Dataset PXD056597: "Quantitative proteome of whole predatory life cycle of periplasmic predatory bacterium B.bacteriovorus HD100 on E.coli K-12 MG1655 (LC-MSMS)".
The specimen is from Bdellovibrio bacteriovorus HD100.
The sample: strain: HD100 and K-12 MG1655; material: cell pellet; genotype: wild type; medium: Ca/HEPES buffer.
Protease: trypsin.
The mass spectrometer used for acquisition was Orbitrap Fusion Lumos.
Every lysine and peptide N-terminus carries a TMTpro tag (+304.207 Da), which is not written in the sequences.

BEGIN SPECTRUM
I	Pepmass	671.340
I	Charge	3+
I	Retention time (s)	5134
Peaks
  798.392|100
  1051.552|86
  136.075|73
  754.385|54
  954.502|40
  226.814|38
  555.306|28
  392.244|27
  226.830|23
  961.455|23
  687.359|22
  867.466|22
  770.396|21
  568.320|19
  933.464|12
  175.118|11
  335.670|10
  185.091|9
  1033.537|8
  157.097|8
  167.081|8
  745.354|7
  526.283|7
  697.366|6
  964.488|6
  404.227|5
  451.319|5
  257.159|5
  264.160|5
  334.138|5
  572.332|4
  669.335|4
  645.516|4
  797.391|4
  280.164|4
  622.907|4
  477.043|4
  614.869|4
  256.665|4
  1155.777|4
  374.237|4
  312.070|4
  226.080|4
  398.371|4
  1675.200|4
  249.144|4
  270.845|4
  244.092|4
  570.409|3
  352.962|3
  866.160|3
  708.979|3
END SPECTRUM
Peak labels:
  136.075 imm. Y
  157.097 int. PS-CO
  167.081 int. PS-H2O
  175.118 y1
  185.091 int. PS
  244.092 int. DQ
  257.159 y2-NH3
  334.138 int. GEF
  392.244 b1
  404.227 y3-NH3
  526.283 y9++
  555.306 b2
  568.320 y4
  697.366 y5
  754.385 y6
  770.396 a4
  798.392 b4
  867.466 y7
  933.464 a5
  954.502 y8
  961.455 b5
  1033.537 y9-H2O
  1051.552 y9
Match: SYDQYPSIGEFFVR [high, 99%]
Theoretical neutral mass: 2011.0012 Da
Intensity explained: 75%
Bonds covered: 10 of 13
Protein: phosphatidylserine decarboxylase (psd, Q6MLZ2)
Residues: 63-76
Measured neutral mass: 2010.998 Da
Residues whose order the peaks leave open: D3-Q4, F11-V13